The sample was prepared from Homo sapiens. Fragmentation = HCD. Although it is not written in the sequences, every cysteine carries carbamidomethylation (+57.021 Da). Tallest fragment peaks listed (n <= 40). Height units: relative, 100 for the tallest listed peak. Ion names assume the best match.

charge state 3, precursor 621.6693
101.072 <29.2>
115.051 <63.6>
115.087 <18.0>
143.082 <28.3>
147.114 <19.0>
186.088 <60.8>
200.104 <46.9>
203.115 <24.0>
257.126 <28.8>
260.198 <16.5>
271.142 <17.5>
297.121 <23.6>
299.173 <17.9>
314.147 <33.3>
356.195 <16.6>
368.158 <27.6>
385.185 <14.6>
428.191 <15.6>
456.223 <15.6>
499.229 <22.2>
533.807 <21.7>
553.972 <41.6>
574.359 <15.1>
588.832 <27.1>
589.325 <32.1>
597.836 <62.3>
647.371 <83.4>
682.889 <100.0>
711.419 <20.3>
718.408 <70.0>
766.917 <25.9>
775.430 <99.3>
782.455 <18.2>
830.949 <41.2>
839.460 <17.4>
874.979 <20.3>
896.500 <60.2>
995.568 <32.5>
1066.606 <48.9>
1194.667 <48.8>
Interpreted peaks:
mz,ion
101.072,Imm-Q
115.051,b1
115.087,AA-CO internal
143.082,AA internal
147.114,y1
186.088,b2
200.104,AQ internal
257.126,NAA internal
260.198,y2
297.121,b3-NH3
299.173,AVQ internal
314.147,b3
356.195,NAAV internal
385.185,AQNA internal
428.191,b4
499.229,b5
533.807,y10^2
574.359,y5
588.832,y11-H2O^2
589.325,y11-NH3^2
597.836,y11^2
647.371,y12^2
682.889,y13^2
711.419,y6
718.408,y14^2
766.917,y15-NH3^2
775.430,y15^2
782.455,y7
830.949,y16-NH3^2
839.460,y16^2
874.979,y17^2
896.500,y8
995.568,y9
1066.606,y10
1194.667,y11
Sequences that fit:
1) (carb)-AAQNAAVQAVNAHSNILK [99%]
PTMs: carbamylation on the N-terminus
Chemical formula: C78H131N27O26
Error: +5.5 ppm
Intensity explained: 91%
Residues whose order the peaks leave open: S14-I16